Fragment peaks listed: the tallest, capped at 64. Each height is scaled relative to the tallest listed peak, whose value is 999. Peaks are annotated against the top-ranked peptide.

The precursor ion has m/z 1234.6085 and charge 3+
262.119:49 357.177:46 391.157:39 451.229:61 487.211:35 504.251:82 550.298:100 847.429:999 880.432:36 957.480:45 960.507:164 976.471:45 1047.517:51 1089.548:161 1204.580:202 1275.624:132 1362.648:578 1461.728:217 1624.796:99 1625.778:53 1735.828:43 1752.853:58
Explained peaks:
  451.229 y3+ +FER
  550.298 y4+ +V
  847.429 y7+ +PAE
  960.507 y8+ +I
  1089.548 y9+ +E
  1204.580 y10+ +D
  1275.624 y11+ +A
  1362.648 y12+ +S
  1461.728 y13+ +V
  1624.796 y14+ +Y
  1752.853 y15+ +Q
  1047.517 y18++ +QNV
  262.119 b2+ +FN
  391.157 b3+ +E
  504.251 b4+ +L
  880.432 b7+ +VNY
  1735.828 y15-NH3+
  487.211 b4-NH3+
  976.471 b8-NH3+
  357.177 int. NEL
Proposed peptides:
  FNELVNYIAM(ox)GIVAGQNVQYVSADEIPAEVFER | almost certain, 99%
PTMs: oxidation on M10 | Calculated mass: 3700.8083 Da | Residues whose order the peaks leave open: F1-N2, V5-Y7, I8-G15, Q16-V18, P27-E29, F31-R33

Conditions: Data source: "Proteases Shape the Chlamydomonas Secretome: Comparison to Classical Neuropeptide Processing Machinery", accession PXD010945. Sample from Chlamydomonas reinhardtii. Experimental condition: material: soluble secretome of mating gametes; extract: SDS-PAGE gel slice, tryptic digest. Proteolytic enzyme: trypsin. The instrument was Orbitrap Fusion.